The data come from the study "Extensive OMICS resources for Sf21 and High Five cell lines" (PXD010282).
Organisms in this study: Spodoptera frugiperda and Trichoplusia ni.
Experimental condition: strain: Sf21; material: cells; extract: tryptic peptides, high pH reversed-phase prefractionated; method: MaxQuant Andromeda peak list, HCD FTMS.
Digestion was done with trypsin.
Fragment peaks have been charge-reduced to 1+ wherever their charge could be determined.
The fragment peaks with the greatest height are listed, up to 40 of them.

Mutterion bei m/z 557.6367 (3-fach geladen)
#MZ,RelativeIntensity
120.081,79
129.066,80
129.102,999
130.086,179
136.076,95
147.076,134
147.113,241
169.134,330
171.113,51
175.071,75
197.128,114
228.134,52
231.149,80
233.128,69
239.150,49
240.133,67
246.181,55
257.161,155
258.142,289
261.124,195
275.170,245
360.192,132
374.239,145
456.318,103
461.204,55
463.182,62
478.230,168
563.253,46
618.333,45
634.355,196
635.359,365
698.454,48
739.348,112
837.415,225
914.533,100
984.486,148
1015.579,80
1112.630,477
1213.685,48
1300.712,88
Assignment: SSPVSTPTSENKPIVK
Est. probability: 99%
Formula: C72H123N19O26; Calculated monoisotopic mass: 1669.8887 Da; Bonds covered: 10 of 15; Observed mass: 1669.888 Da; Residues the ladder does not order: P3-V4, S9-E10, N11-K12, P13-I14
Labelled peaks:
m/z 147.113: y1
m/z 246.181: y2
m/z 456.318: y4
m/z 698.454: y6
m/z 914.533: y8
m/z 1015.579: y9
m/z 1112.630: y10
m/z 1213.685: y11
m/z 1300.712: y12
m/z 175.071: b2
m/z 129.102: y1-H2O
m/z 130.086: y1-NH3
m/z 147.076: a2